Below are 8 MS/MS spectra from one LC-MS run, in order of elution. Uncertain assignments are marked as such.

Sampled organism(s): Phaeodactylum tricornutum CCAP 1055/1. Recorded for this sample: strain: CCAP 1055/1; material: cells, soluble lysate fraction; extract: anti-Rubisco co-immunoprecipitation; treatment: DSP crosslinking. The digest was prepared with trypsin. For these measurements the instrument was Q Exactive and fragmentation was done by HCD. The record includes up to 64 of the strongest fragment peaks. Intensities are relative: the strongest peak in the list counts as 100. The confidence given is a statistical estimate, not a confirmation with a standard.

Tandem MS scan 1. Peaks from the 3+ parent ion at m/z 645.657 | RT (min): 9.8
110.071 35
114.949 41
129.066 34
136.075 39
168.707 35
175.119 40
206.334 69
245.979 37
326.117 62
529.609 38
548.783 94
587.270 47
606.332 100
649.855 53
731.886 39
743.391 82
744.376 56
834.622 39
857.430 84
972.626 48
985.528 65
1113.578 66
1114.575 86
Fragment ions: {"175.12": "y1", "606.33": "y5", "743.39": "y6", "857.43": "y7", "985.53": "y8", "1113.58": "y9", "129.07": "b2", "548.78": "y9-NH3²⁺", "110.07": "imm(H)", "136.08": "imm(Y)", "1114.58": "y9 isotope"}
Best match: AGN(+0.98)STYARQKNHGINFR [likely, 75%]; alternatively AGNSTYARQ(+0.98)KNHGINFR [unlikely, 10%]
Protein match: Ribulose bisphosphate carboxylase large chain (rbcL, Q9TK52)
Organism: Phaeodactylum tricornutum

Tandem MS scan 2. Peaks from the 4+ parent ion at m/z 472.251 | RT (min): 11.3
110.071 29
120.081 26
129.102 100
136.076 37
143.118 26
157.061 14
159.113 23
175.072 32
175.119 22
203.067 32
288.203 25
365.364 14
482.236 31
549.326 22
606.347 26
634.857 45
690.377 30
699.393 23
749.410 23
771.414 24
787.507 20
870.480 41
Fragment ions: {"175.12": "y1", "482.24": "y4", "771.41": "y6", "870.48": "y7", "549.33": "y9²⁺", "606.35": "y10²⁺", "634.86": "y11²⁺", "749.41": "y13²⁺", "690.38": "y12-NH3²⁺", "159.11": "a2", "175.07": "internal SD-CO", "203.07": "internal SD", "120.08": "imm(F)", "136.08": "imm(Y)"}
Best match: VSDSTQGNKVVFK(+14.02)SYGR [probable, 85%]
Bonds covered: 8 of 16
Protein match: Uncharacterized protein (PHATRDRAFT_55010, B7G9R3)
Organism: Phaeodactylum tricornutum

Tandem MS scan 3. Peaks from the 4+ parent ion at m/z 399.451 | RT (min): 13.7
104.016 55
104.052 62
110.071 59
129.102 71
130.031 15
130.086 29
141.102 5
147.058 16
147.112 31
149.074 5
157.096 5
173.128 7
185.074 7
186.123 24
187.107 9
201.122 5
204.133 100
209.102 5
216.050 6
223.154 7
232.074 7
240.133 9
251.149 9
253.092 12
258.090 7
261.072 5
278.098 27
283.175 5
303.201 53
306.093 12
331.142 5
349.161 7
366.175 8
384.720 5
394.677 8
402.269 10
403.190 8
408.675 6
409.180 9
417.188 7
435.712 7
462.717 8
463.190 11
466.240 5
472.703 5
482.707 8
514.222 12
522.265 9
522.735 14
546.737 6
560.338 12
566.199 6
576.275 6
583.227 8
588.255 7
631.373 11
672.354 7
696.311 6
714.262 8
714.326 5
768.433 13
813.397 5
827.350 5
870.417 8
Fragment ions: {"147.11": "y1", "204.13": "y2", "303.20": "y3", "402.27": "y4", "560.34": "y6", "631.37": "y7", "768.43": "y8", "384.72": "y8²⁺", "306.09": "b2", "714.26": "b6", "827.35": "b7", "482.71": "b8²⁺", "546.74": "b10²⁺", "129.10": "y1-H2O", "130.09": "y1-NH3", "186.12": "y2-H2O", "187.11": "y2-NH3", "588.26": "b11-H2O²⁺", "278.10": "a2", "157.10": "internal GV", "173.13": "internal TV-CO", "201.12": "internal TV", "209.10": "internal HA", "223.15": "internal HI-CO", "232.07": "internal C(+71.04)G", "251.15": "internal HI", "253.09": "internal DH", "331.14": "internal C(+71.04)GV", "366.18": "internal DHI", "409.18": "internal GVDH", "104.05": "imm(M)", "110.07": "imm(H)"}
Best match: MC(+71.04)GVDHIHAGTVVGK [likely, 70%]

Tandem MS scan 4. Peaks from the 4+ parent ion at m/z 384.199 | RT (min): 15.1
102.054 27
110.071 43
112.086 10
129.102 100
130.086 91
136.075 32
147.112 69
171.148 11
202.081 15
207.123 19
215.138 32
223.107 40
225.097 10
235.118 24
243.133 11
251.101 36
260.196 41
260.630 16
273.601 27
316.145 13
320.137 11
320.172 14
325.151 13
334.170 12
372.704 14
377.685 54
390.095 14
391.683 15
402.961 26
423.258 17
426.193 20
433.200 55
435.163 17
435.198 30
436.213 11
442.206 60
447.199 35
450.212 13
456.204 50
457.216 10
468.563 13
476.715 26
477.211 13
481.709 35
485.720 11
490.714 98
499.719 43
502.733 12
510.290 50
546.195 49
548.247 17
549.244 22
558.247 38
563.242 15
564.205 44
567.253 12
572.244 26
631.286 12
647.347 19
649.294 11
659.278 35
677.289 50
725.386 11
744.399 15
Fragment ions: {"147.11": "y1", "260.20": "y2", "423.26": "y3", "510.29": "y4", "647.35": "y5", "744.40": "y6", "372.70": "y6²⁺", "243.13": "b2", "677.29": "b5", "129.10": "y1-H2O", "130.09": "y1-NH3", "659.28": "b5-H2O", "215.14": "a2", "649.29": "a5", "435.16": "internal DM(+31.99)R", "548.25": "internal DM(+31.99)RI", "564.21": "internal EDM(+31.99)R", "102.05": "imm(E)", "110.07": "imm(H)", "112.09": "imm(R-NH3)", "136.08": "imm(Y)"}
Best match: LEDM(+31.99)RIPHSYLK [probable, 85%]
Bonds covered: 8 of 11
Protein match: Ribulose bisphosphate carboxylase large chain (rbcL, Q9TK52)
Organism: Phaeodactylum tricornutum

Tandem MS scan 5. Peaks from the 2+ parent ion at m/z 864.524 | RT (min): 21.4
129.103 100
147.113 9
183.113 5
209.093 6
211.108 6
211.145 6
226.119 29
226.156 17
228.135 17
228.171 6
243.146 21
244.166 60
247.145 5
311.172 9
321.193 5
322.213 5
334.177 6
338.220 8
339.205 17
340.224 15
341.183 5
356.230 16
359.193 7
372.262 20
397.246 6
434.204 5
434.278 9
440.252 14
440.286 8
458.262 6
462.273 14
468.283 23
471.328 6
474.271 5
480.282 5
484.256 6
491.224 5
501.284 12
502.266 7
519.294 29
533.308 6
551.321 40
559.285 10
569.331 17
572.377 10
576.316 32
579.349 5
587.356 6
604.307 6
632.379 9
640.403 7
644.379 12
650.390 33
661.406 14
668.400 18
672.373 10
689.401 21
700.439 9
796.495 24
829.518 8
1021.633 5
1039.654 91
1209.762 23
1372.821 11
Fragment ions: {"147.11": "y1", "244.17": "y2", "372.26": "y3", "471.33": "y4", "572.38": "y5", "700.44": "y7", "1039.65": "y10", "1209.76": "y12", "1372.82": "y13", "228.14": "b2", "356.23": "b3", "519.29": "b4", "576.32": "b5", "689.40": "b6", "129.10": "y1-H2O", "226.16": "y2-H2O", "796.50": "y8-NH3", "211.11": "b2-NH3", "338.22": "b3-H2O", "339.21": "b3-NH3", "501.28": "b4-H2O", "502.27": "b4-NH3", "559.29": "b5-NH3", "672.37": "b6-NH3", "661.41": "a6", "228.17": "internal VK", "243.15": "internal NK", "334.18": "internal YGI", "340.22": "internal IP(+15.99)L", "397.25": "internal GIP(+15.99)L", "462.27": "internal KYGI", "468.28": "internal P(+15.99)LLGA", "569.33": "internal P(+15.99)LLGAT"}
Best match: LNKYGIP(+15.99)LLGATVKPK [possible, 50%]

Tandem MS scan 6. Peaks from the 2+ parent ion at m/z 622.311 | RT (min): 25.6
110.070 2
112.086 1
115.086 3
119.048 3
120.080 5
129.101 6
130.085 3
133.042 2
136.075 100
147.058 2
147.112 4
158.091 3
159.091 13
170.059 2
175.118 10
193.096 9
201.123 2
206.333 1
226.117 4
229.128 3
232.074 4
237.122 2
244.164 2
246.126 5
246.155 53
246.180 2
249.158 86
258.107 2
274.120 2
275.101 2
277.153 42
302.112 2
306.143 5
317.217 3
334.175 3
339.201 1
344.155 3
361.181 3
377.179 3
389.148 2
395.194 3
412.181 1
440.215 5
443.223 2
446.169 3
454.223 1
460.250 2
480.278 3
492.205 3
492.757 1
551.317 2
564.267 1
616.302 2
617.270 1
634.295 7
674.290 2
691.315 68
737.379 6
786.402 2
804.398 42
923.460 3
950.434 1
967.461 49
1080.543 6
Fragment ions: {"175.12": "y1", "246.16": "y2", "361.18": "y3", "460.25": "y4", "634.30": "y5", "691.32": "y6", "804.40": "y7", "967.46": "y8", "1080.54": "y9", "277.15": "b2", "440.22": "b3", "158.09": "y1-NH3", "229.13": "y2-NH3", "344.16": "y3-NH3", "443.22": "y4-NH3", "617.27": "y5-NH3", "674.29": "y6-NH3", "950.43": "y8-NH3", "249.16": "a2", "232.07": "internal GC(+71.04)", "246.13": "internal C(+71.04)V-CO", "274.12": "internal C(+71.04)V", "334.18": "internal YIG", "389.15": "internal C(+71.04)VD", "446.17": "internal GC(+71.04)VD", "112.09": "imm(R-NH3)", "136.08": "imm(Y)"}
Best match: YLYIGC(+71.04)VDAR [probable, 90%]
Bonds covered: 9 of 9

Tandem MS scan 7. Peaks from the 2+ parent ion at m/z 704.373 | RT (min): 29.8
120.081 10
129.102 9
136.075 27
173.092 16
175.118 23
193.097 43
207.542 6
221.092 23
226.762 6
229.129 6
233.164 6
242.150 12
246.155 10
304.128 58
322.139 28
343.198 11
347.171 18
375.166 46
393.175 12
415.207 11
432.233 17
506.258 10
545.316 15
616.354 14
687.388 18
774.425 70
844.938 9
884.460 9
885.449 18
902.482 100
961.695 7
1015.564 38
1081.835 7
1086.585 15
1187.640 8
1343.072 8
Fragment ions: {"175.12": "y1", "246.16": "y2", "432.23": "y3", "545.32": "y4", "616.35": "y5", "687.39": "y6", "774.43": "y7", "902.48": "y8", "1015.56": "y9", "1086.59": "y10", "1187.64": "y11", "221.09": "b2", "322.14": "b3", "393.18": "b4", "506.26": "b5", "229.13": "y2-NH3", "415.21": "y3-NH3", "884.46": "y8-H2O", "885.45": "y8-NH3", "304.13": "b3-H2O", "375.17": "b4-H2O", "193.10": "a2", "173.09": "internal TA", "242.15": "internal IQ", "343.20": "internal SAAI", "136.08": "imm(Y)"}
Best match: GYTAIQSAAIWAR [confident, 99%]
Bonds covered: 11 of 12
Protein match: Ribulose bisphosphate carboxylase large chain (rbcL, Q9TK52)
Organism: Phaeodactylum tricornutum

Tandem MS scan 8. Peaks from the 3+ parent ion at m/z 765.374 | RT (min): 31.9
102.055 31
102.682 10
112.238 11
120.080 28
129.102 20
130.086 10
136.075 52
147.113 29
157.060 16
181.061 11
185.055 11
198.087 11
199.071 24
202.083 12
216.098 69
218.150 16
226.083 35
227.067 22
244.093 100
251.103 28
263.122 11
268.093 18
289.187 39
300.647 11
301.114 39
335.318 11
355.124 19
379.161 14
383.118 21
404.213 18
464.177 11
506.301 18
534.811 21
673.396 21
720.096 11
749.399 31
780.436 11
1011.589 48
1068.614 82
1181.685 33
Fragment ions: {"147.11": "y1", "218.15": "y2", "289.19": "y3", "404.21": "y4", "673.40": "y6", "1011.59": "y9", "506.30": "y9²⁺", "1068.61": "y10", "534.81": "y10²⁺", "749.40": "y14²⁺", "244.09": "b2", "301.11": "b3", "129.10": "y1-H2O", "130.09": "y1-NH3", "226.08": "b2-H2O", "227.07": "b2-NH3", "355.12": "b4-NH3", "216.10": "a2", "202.08": "internal NS", "464.18": "internal FNSD", "102.06": "imm(E)", "120.08": "imm(F)", "136.08": "imm(Y)"}
Best match: NEGADYFNSDIGPQILRN(+0.98)AAK [probable, 95%]
Bonds covered: 10 of 20
Protein match: Ribulose bisphosphate carboxylase large chain (rbcL, Q9TK52)
Organism: Phaeodactylum tricornutum